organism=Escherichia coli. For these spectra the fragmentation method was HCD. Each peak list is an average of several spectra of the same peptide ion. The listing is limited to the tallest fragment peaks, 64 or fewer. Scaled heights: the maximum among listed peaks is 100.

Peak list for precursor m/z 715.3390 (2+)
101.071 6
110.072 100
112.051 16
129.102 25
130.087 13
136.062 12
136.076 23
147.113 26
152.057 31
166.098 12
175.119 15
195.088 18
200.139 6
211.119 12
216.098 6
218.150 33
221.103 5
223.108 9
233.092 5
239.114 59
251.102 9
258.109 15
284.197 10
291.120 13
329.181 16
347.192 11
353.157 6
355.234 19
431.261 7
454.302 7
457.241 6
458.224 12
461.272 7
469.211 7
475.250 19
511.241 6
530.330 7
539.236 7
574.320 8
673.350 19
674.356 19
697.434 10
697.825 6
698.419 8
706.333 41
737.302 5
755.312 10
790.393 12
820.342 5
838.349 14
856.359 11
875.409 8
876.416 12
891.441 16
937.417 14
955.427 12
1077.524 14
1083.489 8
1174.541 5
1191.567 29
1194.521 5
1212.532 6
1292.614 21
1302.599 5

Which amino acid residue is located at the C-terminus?
It is lysine (K).

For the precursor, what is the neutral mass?
Applying (m/z − 1.00728) × 2 yields 1428.663 Da.

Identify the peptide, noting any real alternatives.
HTNWTDTVQEAK
ID confidence: high

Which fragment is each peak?
147.113	y1
218.150	y2
347.192	y3
475.250	y4
574.320	y5
790.393	y7
891.441	y8
1077.524	y9
1191.567	y10
1292.614	y11
239.114	b2
353.157	b3
539.236	b4
755.312	b6
856.359	b7
955.427	b8
1083.489	b9
1212.532	b10
129.102	y1-H2O
130.087	y1-NH3
200.139	y2-H2O
329.181	y3-H2O
457.241	y4-H2O
458.224	y4-NH3
1174.541	y10-NH3
221.103	b2-H2O
737.302	b6-H2O
838.349	b7-H2O
937.417	b8-H2O
469.211	b8-H2O++
1194.521	b10-H2O
211.119	a2
511.241	a4
706.333	parent-H2O++
216.098	internal-TN
258.109	internal-QE
101.071	immonium Q
110.072	immonium H